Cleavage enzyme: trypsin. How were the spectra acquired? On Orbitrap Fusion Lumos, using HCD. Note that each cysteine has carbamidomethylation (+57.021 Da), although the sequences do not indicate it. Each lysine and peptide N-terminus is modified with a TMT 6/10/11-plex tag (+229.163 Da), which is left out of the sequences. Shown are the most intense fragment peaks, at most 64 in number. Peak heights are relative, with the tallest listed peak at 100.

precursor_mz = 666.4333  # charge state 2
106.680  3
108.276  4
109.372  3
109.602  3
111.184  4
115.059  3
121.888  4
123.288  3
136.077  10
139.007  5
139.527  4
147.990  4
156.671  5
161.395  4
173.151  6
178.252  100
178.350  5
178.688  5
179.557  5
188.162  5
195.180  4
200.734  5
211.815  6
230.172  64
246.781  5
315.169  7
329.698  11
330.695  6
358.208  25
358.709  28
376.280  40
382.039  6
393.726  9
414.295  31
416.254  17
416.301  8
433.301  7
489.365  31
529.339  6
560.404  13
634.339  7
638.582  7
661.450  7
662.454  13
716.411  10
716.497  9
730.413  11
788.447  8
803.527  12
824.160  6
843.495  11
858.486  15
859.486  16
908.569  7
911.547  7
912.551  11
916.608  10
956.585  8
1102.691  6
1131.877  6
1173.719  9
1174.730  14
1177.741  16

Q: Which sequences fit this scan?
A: WLSNLLK
Est. probability: 99%
Next best: nothing close

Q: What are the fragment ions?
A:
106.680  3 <?>
108.276  4 <?>
109.372  3 <?>
109.602  3 <?>
111.184  4 <?>
115.059  3 <?>
121.888  4 <?>
123.288  3 <?>
136.077  10 <?>
139.007  5 <?>
139.527  4 <?>
147.990  4 <?>
156.671  5 <?>
161.395  4 <?>
173.151  6 <?>
178.252  100 <?>
178.350  5 <?>
178.688  5 <?>
179.557  5 <?>
188.162  5 <?>
195.180  4 <?>
200.734  5 <?>
211.815  6 <?>
230.172  64 <cleaved tag>
246.781  5 <?>
315.169  7 <LSN internal>
329.698  11 <?>
330.695  6 <?>
358.208  25 <?>
358.709  28 <?>
376.280  40 <y1>
382.039  6 <?>
393.726  9 <?>
414.295  31 <?>
416.254  17 <b1>
416.301  8 <?>
433.301  7 <?>
489.365  31 <y2>
529.339  6 <b2>
560.404  13 <?>
634.339  7 <?>
638.582  7 <?>
661.450  7 <?>
662.454  13 <?>
716.411  10 <?>
716.497  9 <y4>
730.413  11 <b4>
788.447  8 <?>
803.527  12 <y5>
824.160  6 <?>
843.495  11 <b5>
858.486  15 <?>
859.486  16 <?>
908.569  7 <?>
911.547  7 <?>
912.551  11 <?>
916.608  10 <y6>
956.585  8 <b6>
1102.691  6 <?>
1131.877  6 <?>
1173.719  9 <?>
1174.730  14 <?>
1177.741  16 <?>

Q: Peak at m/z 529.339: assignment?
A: The signal at m/z 529.339 corresponds to b2, namely the first 2 residues (WL), charge 1+.

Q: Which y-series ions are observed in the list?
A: y1, y2, y4, y5 and y6.

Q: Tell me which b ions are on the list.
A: b1, b2, b4, b5 and b6.